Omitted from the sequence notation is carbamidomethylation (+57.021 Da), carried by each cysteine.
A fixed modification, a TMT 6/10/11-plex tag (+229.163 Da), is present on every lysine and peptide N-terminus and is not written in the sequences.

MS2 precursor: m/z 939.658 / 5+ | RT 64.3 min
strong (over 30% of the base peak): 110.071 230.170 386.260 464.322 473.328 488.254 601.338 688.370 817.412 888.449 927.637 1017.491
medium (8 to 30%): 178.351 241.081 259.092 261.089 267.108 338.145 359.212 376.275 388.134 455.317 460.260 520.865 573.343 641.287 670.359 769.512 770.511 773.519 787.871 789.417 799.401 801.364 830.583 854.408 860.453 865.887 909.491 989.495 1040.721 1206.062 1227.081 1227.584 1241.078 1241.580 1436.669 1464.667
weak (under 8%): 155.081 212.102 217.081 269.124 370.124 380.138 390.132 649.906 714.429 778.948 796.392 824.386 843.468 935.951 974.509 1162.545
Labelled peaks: 376.275 y(1) +K; 473.328 y(2) +P; 830.583 y(3) +K; 927.637 y(4) +P; 464.322 y(4)++; 1040.721 y(5) +I; 520.865 y(5)++; 649.906 y(7)++ +EE; 714.429 y(8)++ +E; 778.948 y(9)++ +E; 843.468 y(10)++ +E; 974.509 y(12)++ +MM; 359.212 b(1) +E; 488.254 b(2) +E; 601.338 b(3) +I; 688.370 b(4) +S; 817.412 b(5) +E; 888.449 b(6) +A; 1017.491 b(7) +E; 935.951 b(17)++; 1241.078 b(23)++; 455.317 y(2)-H2O; 670.359 b(4)-H2O; 799.401 b(5)-H2O; 460.260 a(2); 573.343 a(3); 789.417 a(5); 860.453 a(6); 989.495 a(7); 155.081 int(PG); 212.102 int(PGG); 217.081 int(SE); 241.081 int(EE-H2O); 259.092 int(EE); 261.089 int(EM); 267.108 int(HE); 269.124 int(PGGG); 338.145 int(AHE); 370.124 int(EEE-H2O); 388.134 int(EEE); 390.132 int(MEE); 110.071 H immonium; 230.170 cleaved tag; 1241.580 b(23)++ isotope
Best hit: EEISEAEPGGGSLGDGRPPEESAHEMMEEEEEIPKPK, probability 99%
PTMs: only the fixed ones
Molecular formula: C190[13C]12H320N47[15N]3O73S2
Calculated mass: 4693.2620 Da
Matched intensity: 83%
Species: Homo sapiens
Measured neutral mass: 4693.254 Da

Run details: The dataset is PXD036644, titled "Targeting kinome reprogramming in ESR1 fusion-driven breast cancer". The study covers Homo sapiens and Mus musculus. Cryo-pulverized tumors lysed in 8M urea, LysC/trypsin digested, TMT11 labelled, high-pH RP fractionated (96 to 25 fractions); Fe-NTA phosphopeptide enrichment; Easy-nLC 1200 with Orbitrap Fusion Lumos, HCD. Recorded for this sample: material: patient-derived xenograft tumor; clinical group: ER-positive breast cancer; fraction: 04. Digestion protease: trypsin. Fragmentation was done with HCD.